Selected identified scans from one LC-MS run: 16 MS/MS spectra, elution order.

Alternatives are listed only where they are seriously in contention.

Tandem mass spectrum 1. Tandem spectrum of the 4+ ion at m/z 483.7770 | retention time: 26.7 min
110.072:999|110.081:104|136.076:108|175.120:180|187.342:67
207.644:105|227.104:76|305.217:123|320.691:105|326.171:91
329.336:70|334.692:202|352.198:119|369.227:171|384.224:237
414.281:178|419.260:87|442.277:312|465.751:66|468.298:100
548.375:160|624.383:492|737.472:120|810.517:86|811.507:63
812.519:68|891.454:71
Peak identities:
immonium H 110.072
immonium Y 136.076
y1 175.120
internal PE 227.104
intact tag 305.217
internal PEV 326.171
b3^2 334.692
y3-NH3 352.198
y3 369.227
b4^2 384.224
a1 414.281
b1 442.277
b5^2 465.751
y4 468.298
y6 624.383
y7 737.472
Possible identities:
- [TMTpro]-HPEVYQHLGVVPPR: secure, 99%
Bonds covered: 9 of 13
Organism: Mus musculus
Order not fixed by the main ion series: P2-E3, Q6-H7, G9-V10

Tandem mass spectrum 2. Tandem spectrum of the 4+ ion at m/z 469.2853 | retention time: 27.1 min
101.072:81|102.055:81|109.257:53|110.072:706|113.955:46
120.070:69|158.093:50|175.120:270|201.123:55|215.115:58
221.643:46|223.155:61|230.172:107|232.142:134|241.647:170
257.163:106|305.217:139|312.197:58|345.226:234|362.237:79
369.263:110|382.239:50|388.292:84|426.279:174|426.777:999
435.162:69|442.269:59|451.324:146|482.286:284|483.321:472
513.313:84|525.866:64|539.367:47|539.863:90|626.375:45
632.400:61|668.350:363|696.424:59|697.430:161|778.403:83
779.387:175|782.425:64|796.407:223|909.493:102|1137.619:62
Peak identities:
immonium Q 101.072
immonium E 102.055
immonium H 110.072
y1-NH3 158.093
y1 175.120
y2-NH3 215.115
y2 232.142
y4^2 241.647
intact tag 305.217
y3 345.226
b1^2 369.263
b2^2 426.777
y4 482.286
b3^2 483.321
b4^2 539.863
b6^2 632.400
y6 668.350
y7-H2O 778.403
y7-NH3 779.387
y7 796.407
y8 909.493
Possible identities:
- [TMTpro]-K[TMTpro]DIIQGEHLGR: secure, 99%
Bonds covered: 10 of 10
Organism: Mus musculus
Order not fixed by the main ion series: none

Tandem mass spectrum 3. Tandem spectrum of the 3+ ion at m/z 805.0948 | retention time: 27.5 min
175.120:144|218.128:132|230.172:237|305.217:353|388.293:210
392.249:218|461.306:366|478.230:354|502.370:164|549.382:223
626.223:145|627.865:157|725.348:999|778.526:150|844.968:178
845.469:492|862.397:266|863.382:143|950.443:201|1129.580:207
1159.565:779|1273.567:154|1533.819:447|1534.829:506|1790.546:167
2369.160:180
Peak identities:
y1 175.120
intact tag 305.217
b1 392.249
y4 478.230
b6^2 627.865
b4 725.348
y13^2 844.968
y8 862.397
y11 1159.565
Possible identities:
- [TMTpro]-SMSDPK[TMTpro]PLSPTADESSR: probable, 90%
Bonds covered: 6 of 16
Organism: Mus musculus
Order not fixed by the main ion series: M2-D4, P5-K6, P7-S9, P10-D13, E14-S16

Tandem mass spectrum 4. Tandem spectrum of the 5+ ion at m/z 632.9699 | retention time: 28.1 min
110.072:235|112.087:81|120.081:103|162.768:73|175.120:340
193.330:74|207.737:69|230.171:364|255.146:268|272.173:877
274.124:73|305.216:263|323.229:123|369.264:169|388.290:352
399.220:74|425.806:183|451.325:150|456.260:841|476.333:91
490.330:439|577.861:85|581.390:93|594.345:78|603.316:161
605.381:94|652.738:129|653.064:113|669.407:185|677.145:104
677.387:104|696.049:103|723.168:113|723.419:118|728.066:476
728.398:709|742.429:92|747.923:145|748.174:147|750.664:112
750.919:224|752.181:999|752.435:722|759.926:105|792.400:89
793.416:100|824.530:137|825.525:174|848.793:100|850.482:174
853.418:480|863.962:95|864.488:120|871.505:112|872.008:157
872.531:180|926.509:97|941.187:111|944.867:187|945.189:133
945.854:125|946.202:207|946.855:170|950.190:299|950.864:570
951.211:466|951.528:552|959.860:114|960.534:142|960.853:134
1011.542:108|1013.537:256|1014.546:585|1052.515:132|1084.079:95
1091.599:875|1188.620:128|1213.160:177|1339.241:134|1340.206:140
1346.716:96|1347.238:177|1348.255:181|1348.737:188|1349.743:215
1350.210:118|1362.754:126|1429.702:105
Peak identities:
immonium R-NH3 112.087
immonium F 120.081
y1 175.120
y2-NH3 255.146
y2 272.173
intact tag 305.216
b1^2 369.264
b2^2 425.806
y4 456.260
b3^2 490.330
y12^2 603.316
b10^3 652.738
b7^2 669.407
y19^3 728.066
y19^3 13C 728.398
y9 853.418
y17^2 1014.546
y19^2 1091.599
y12-NH3 1188.620
Possible identities:
- [TMTpro]-K[TMTpro]LEPGGFGEK[TMTpro]PVRPGGGEPSPR: probable, 90%
Bonds covered: 10 of 21
Organism: Mus musculus
Order not fixed by the main ion series: P4-G5, G6-F7, G8-K10, P11-R13, P14-E18, P19-S20

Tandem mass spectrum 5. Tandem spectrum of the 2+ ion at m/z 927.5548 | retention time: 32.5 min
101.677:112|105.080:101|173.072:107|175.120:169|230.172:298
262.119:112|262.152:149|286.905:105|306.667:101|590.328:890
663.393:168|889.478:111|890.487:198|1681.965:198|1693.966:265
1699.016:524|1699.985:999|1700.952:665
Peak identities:
y1 175.120
y2 262.152
y5 590.328
y8 889.478
Possible identities:
- [TMTpro]-K[TMTpro]VEALDSLQSR: probable, 90%
Bonds covered: 4 of 10
Organism: Mus musculus
Order not fixed by the main ion series: K1-E3, A4-D6, S7-Q9

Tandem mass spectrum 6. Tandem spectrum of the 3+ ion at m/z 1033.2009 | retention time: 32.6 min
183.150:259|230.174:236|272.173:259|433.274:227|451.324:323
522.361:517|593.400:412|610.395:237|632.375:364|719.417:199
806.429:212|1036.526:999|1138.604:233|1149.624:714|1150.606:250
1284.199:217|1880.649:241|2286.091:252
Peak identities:
b1 433.274
y1 451.324
y2 522.361
y3 593.400
b3 632.375
b4 719.417
b5 806.429
b7 1036.526
y8 1138.604
b8 1149.624
Possible identities:
- [TMTpro]-QAQSSTEIPLQAESGQGTEEEAAK[TMTpro]: probable, 90%
Bonds covered: 10 of 23
Organism: Mus musculus
Order not fixed by the main ion series: A2-Q3, T6-E7, P9-Q16, G17-E21

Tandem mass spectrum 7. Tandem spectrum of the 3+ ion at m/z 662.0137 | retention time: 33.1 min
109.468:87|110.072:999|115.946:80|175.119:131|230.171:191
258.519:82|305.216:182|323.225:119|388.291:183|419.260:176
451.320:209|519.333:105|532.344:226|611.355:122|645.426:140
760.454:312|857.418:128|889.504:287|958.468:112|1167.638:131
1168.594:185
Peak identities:
immonium H 110.072
intact tag 305.216
b1 419.260
y1 451.320
b2 532.344
y2 611.355
b3 645.426
b4 760.454
y4 857.418
b5 889.504
y5 958.468
Possible identities:
- [TMTpro]-NLLDEHTDMC[Carbamidomethyl]K[TMTpro]: secure, 99%
Bonds covered: 9 of 10
Organism: Mus musculus
Order not fixed by the main ion series: D8-M9

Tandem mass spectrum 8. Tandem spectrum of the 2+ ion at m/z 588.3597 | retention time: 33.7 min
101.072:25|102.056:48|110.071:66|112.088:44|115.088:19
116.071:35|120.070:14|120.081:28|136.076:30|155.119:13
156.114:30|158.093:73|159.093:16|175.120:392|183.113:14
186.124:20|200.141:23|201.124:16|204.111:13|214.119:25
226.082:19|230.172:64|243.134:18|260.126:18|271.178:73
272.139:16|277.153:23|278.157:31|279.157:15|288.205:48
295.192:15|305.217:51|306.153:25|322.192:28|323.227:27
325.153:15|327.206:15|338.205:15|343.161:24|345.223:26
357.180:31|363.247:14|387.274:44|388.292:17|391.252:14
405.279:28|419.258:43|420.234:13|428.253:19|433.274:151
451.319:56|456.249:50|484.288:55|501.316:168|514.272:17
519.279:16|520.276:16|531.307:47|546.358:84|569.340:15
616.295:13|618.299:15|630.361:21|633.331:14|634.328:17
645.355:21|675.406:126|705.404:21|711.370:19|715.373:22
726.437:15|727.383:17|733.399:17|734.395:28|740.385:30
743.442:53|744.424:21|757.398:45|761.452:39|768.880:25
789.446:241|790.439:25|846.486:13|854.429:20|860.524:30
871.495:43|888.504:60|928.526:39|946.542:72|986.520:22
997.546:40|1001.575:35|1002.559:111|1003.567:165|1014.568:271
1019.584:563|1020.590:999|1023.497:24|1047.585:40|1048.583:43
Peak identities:
immonium Q 101.072
immonium E 102.056
immonium R-NH3 112.088
y1-NH3 158.093
y1 175.120
y2-NH3 271.178
y2 288.205
intact tag 305.217
internal ENV-H2O 325.153
internal NVL 327.206
internal ENV 343.161
internal IEN 357.180
y3 387.274
a1 405.279
b1 433.274
internal IENV 456.249
y4-NH3 484.288
y4 501.316
b2 546.358
y5 630.361
b3 675.406
y6 743.442
a4 761.452
b4 789.446
a5 860.524
b5-NH3 871.495
b5 888.504
Possible identities:
- [TMTpro]-QIENVLR: secure, 99%
Bonds covered: 6 of 6
Organism: Mus musculus
Order not fixed by the main ion series: none

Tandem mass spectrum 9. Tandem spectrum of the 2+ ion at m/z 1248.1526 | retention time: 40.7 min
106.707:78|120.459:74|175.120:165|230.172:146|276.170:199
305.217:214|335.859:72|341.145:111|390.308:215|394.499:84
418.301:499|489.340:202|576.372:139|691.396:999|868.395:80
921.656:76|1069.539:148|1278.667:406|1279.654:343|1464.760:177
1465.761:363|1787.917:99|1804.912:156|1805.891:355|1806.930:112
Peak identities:
y1 175.120
y2 276.170
intact tag 305.217
internal DPQ 341.145
a1 390.308
b1 418.301
b2 489.340
b3 576.372
b4 691.396
y8 868.395
y12 1278.667
y14 1464.760
y17 1804.912
Possible identities:
- [TMTpro]-LASDPQDSVPISLSTSTSETR: probable, 90%
Bonds covered: 9 of 20
Organism: Mus musculus
Order not fixed by the main ion series: P5-D7, S8-V9, P10-L13, S14-E19

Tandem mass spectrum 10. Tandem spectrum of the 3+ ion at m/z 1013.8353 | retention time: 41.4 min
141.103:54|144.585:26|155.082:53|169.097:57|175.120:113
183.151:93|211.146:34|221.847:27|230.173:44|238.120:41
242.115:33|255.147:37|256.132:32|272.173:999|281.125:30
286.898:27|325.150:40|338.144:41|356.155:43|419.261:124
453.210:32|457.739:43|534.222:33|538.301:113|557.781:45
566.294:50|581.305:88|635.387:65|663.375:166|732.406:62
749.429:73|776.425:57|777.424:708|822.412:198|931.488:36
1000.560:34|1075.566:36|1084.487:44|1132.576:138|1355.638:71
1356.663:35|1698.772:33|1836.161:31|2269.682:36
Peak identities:
internal PA-CO 141.103
internal GP 155.082
internal PA 169.097
y1 175.120
internal PL-CO 183.151
internal PL 211.146
internal PAS-H2O 238.120
internal PGS 242.115
y2-NH3 255.147
internal PAS 256.132
y2 272.173
internal NPGS 356.155
b2 419.261
internal PGSGGP 453.210
internal PSSFD 534.222
y5 581.305
a4 635.387
b4 663.375
a5 749.429
b5 777.424
y8 822.412
b7 931.488
b9 1075.566
y10 1084.487
b10 1132.576
y13 1355.638
Possible identities:
- [TMTpro]-GGPFNPGSGGPLPASSPSSFDGPSPPDPR: probable, 90%
Bonds covered: 12 of 28
Organism: Mus musculus
Order not fixed by the main ion series: G1-G2, P3-F4, P6-G7, S8-G9, P11-S16, P17-S19, F20-D21, G22-S24, P25-D27

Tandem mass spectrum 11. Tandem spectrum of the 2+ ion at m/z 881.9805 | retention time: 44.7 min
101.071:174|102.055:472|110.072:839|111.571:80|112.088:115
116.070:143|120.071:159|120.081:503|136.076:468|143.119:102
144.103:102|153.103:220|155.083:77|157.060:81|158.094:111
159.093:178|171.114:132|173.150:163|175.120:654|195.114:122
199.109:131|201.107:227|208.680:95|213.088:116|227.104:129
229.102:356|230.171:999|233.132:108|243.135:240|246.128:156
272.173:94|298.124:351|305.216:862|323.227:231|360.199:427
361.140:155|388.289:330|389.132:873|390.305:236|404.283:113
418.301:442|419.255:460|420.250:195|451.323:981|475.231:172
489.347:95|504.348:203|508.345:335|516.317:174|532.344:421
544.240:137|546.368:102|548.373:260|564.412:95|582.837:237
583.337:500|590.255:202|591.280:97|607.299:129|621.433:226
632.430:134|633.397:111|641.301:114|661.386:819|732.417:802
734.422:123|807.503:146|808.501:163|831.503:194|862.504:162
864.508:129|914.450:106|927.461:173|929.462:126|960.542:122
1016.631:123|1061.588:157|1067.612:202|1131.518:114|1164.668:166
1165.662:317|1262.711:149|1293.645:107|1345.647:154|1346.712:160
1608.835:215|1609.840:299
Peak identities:
immonium Q 101.071
immonium E 102.055
immonium R-NH3 112.088
y1-NH3 158.094
y1 175.120
intact tag 305.216
y3 360.199
a1 390.305
b1 418.301
y4 475.231
y5 590.255
b3 632.430
y10 1131.518
y12 1345.647
Possible identities:
- [TMTpro]-LTLVVVEDDDQGR: probable, 90%
Bonds covered: 6 of 12
Organism: Mus musculus
Order not fixed by the main ion series: T2-L3, V4-D8, Q11-G12

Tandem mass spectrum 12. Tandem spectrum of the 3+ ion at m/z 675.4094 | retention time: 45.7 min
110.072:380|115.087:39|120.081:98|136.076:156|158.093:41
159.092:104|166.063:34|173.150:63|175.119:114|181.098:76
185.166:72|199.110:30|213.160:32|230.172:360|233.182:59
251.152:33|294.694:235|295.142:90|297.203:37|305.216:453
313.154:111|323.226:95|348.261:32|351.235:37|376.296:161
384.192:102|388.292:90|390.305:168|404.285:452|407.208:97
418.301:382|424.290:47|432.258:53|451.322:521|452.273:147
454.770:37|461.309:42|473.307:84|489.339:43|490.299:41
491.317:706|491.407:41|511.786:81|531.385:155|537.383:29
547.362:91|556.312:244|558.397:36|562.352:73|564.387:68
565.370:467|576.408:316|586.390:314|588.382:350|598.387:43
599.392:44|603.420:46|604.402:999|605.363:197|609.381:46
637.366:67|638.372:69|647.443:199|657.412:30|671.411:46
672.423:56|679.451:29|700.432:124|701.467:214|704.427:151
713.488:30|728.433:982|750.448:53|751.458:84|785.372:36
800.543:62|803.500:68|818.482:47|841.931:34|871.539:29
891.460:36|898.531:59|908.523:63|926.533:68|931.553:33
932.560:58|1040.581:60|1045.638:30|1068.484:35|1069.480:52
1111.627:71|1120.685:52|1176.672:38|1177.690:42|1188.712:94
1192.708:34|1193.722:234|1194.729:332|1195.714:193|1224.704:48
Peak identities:
immonium H 110.072
immonium F 120.081
immonium Y 136.076
y2^2 294.694
internal PTN-H2O 295.142
intact tag 305.216
internal PTN 313.154
y3^2 351.235
internal PTNA 384.192
a1 424.290
y1 451.322
b2-H2O 547.362
b2 565.370
y2 588.382
a3 700.432
y3 701.467
b3 728.433
y4 800.543
b5-H2O 908.523
b5 926.533
b6 1040.581
b7 1111.627
b8 1224.704
Possible identities:
- [TMTpro]-FLYPTNALVIHK[TMTpro]: probable, 85%
Bonds covered: 9 of 11
Organism: Mus musculus
Order not fixed by the main ion series: F1-L2, P4-T5

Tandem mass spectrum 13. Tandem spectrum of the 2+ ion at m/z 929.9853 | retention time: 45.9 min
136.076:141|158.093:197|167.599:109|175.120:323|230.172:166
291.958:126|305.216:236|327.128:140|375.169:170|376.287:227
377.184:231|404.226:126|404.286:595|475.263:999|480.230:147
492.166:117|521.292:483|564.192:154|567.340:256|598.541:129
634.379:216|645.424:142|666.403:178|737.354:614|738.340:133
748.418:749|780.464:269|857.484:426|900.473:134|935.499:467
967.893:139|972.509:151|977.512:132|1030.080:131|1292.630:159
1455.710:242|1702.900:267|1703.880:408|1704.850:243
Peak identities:
immonium Y 136.076
y1-NH3 158.093
y1 175.120
intact tag 305.216
a1 376.287
internal YVN 377.184
y4 404.226
b1 404.286
y5 475.263
b2 567.340
b3 666.403
y7 737.354
b4 780.464
y13 1292.630
y14 1455.710
Possible identities:
- [TMTpro]-VYVNIGGDFDAATGR: secure, 99%
Bonds covered: 8 of 14
Organism: Mus musculus
Order not fixed by the main ion series: I5-D8, F9-D10, A12-G14

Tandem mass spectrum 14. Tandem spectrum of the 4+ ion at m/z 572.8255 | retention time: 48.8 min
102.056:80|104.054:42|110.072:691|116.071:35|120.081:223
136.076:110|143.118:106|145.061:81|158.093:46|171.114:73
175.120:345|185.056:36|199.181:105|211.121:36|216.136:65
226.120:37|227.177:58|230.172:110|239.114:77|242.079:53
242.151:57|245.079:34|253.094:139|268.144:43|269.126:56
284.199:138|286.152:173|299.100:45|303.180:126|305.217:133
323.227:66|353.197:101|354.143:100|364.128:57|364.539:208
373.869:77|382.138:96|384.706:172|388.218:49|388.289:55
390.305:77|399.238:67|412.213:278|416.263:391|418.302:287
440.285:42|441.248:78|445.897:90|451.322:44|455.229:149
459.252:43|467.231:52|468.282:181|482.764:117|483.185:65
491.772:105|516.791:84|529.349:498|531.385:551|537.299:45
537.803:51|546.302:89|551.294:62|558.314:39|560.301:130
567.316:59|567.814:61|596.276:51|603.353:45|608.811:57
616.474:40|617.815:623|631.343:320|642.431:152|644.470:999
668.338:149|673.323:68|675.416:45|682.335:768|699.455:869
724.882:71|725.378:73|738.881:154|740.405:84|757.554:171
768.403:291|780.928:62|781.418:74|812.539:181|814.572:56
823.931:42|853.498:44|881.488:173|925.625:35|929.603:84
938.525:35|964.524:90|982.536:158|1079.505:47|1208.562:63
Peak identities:
immonium E 102.056
immonium H 110.072
immonium Y 136.076
internal IG-CO 143.118
y1-NH3 158.093
internal IG 171.114
y1 175.120
internal LI-CO 199.181
internal TH-CO 211.121
internal LI 227.177
internal TH 239.114
internal LQ 242.151
internal DE 245.079
internal HD 253.094
internal LIG 284.199
y2-NH3 286.152
y2 303.180
intact tag 305.217
internal THD 354.143
internal HDE-H2O 364.128
b6^3 373.869
internal HDE 382.138
b3^2 384.706
y3-NH3 399.238
b7^3 412.213
y3 416.263
a1 440.285
b4^2 441.248
b8^3 455.229
b1 468.282
b5-H2O^2 482.764
internal THDE 483.185
b5^2 491.772
y4 529.349
b6-H2O^2 551.294
b6^2 560.301
a2 603.353
b7-H2O^2 608.811
b7^2 617.815
b2 631.343
y5 642.431
b8^2 682.335
y6 699.455
b9^2 738.881
a3 740.405
b3 768.403
y7 812.539
b11^2 823.931
a4 853.498
b4 881.488
y8 925.625
b5-H2O 964.524
b5 982.536
Possible identities:
- [TMTpro]-YYHLTHDELIGLLLQR: secure, 99%
Bonds covered: 15 of 15
Organism: Mus musculus
Order not fixed by the main ion series: none

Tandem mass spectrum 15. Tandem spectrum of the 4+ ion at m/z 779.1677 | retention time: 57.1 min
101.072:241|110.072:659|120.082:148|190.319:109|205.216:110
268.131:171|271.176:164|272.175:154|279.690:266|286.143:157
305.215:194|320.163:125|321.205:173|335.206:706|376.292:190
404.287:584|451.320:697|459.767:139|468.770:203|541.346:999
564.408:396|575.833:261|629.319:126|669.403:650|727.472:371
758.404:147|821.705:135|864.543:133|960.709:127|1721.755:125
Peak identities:
immonium Q 101.072
immonium H 110.072
immonium F 120.082
internal PST-H2O 268.131
b2^2 271.176
internal PST 286.143
intact tag 305.215
internal TFA 320.163
b3^2 335.206
a1 376.292
b1 404.287
y1 451.320
b6-H2O^2 468.770
b2 541.346
y2 564.408
b8-H2O^2 575.833
b3 669.403
y3 727.472
Possible identities:
- [TMTpro]-VHQPSTLTFAELVDDYEHYIK[TMTpro]: probable, 90%
Bonds covered: 6 of 20
Organism: Mus musculus
Order not fixed by the main ion series: P4-H18

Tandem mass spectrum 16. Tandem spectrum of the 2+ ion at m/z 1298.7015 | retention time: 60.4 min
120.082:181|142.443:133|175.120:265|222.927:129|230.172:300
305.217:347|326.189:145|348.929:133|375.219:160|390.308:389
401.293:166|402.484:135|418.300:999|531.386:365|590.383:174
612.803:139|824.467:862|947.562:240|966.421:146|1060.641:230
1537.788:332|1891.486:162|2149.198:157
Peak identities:
immonium F 120.082
y1 175.120
intact tag 305.217
a1 390.308
y3 401.293
b1 418.300
b2 531.386
y6 824.467
b6 947.562
b7 1060.641
Possible identities:
- [TMTpro]-ILTNSNLPEEELDFFEILR: probable, 90%
Bonds covered: 7 of 18
Organism: Mus musculus
Order not fixed by the main ion series: T3-N6, P8-D13, F14-E16

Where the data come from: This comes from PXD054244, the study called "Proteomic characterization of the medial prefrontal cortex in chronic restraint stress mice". Material from Mus musculus was analysed. Medial prefrontal cortex lysed in SDS buffer with protease inhibitors, reduced with DTT, alkylated with iodoacetamide, acetone precipitated, digested, TMT labelled; LC-MS/MS on Orbitrap Fusion Lumos. Experimental condition: material: medial prefrontal cortex. For digestion, trypsin was used. Instrument: Orbitrap Fusion Lumos.